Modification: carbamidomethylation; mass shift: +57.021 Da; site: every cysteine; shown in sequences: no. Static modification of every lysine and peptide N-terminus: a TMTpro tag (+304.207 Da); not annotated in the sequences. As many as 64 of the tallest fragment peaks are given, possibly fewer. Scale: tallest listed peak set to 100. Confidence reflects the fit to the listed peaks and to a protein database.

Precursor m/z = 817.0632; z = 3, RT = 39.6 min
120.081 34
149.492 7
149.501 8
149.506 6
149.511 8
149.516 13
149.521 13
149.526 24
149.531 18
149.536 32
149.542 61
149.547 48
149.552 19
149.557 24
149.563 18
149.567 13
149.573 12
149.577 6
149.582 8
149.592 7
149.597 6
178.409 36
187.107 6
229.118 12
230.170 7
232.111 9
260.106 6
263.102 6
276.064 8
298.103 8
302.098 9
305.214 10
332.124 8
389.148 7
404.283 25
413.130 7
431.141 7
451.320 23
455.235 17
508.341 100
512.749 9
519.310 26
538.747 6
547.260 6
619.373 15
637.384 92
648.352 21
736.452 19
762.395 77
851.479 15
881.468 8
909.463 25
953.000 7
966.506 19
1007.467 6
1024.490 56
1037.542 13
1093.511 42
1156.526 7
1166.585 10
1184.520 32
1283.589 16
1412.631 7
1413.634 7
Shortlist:
* VDENFDCVEADDVEGK | 99%
Modifications: only the fixed ones
Elemental formula: C91[13C]14H163N21[15N]4O39S
Calculated monoisotopic mass: 2448.1612 Da
Precursor mass error: +2.7 ppm
Explained intensity: 59%
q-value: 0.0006
Precursor neutral mass: 2448.168 Da
Order taken from the database: none
Marked peaks: {"imm. F": 120.081, "int. VE": 229.118, "int. CV-28": 232.111, "int. CV": 260.106, "int. FD": 263.102, "int. DC": 276.064, "int. ADD": 302.098, "whole tag": 305.214, "int. CVE": 389.148, "b(1)": 404.283, "int. EADD": 431.141, "y(1)": 451.320, "y(2)": 508.341, "b(2)": 519.310, "y(3)-18": 619.373, "y(3)": 637.384, "b(3)": 648.352, "y(4)": 736.452, "b(4)": 762.395, "y(5)": 851.479, "a(5)": 881.468, "b(5)": 909.463, "y(6)": 966.506, "b(6)-17": 1007.467, "b(6)": 1024.490, "y(7)": 1037.542, "a(7)": 1156.526, "y(8)": 1166.585, "b(7)": 1184.520, "b(8)": 1283.589, "b(9)": 1412.631, "b(9) isotope": 1413.634}

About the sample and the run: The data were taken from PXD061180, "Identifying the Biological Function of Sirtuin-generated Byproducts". Sample organism: Homo sapiens. Sample conditions: strain: HCT116; material: cell lysate; extract: soluble fraction after 48-58 °C heat gradient; multiplexed treatments: water control, O-acetyl-ADP-ribose, ADP-ribose, nicotinamide, NAD, AMP (1 mM each). The digesting enzyme was trypsin. Peptides were fragmented with HCD and the spectra were recorded on Orbitrap Fusion Lumos.